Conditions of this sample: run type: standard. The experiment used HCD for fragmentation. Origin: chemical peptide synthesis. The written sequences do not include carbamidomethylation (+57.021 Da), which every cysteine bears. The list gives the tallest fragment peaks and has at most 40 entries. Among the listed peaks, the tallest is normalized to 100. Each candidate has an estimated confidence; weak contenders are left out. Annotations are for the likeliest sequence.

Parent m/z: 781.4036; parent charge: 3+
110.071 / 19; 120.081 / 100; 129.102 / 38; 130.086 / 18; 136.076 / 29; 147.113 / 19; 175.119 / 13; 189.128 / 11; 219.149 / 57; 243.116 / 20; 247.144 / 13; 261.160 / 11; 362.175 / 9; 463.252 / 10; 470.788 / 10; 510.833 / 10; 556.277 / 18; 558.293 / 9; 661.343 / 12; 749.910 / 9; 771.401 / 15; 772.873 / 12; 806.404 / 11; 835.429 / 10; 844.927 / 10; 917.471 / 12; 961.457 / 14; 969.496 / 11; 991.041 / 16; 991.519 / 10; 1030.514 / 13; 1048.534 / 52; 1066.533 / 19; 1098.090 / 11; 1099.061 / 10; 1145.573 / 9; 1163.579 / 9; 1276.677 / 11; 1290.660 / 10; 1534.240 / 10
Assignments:
imm F 120.081
a2 219.149
y17(2+) 1048.534
y1-H2O 129.102
imm Y 136.076
imm H 110.071
y1 147.113
y8 1066.533
y4 556.277
y1-NH3 130.086
b2 247.144
y7 969.496
b11 1276.677
y6 806.404
internal FL 261.160
b10 1163.579
b10-H2O 1145.573
b3 362.175
Candidate: FVDALQERGFLPYHIFFDK [fairly high]
Mods: none
Calculated monoisotopic mass: 2341.1895 Da
Backbone bonds with an ion: 8 of 18
Observed mass: 2341.189 Da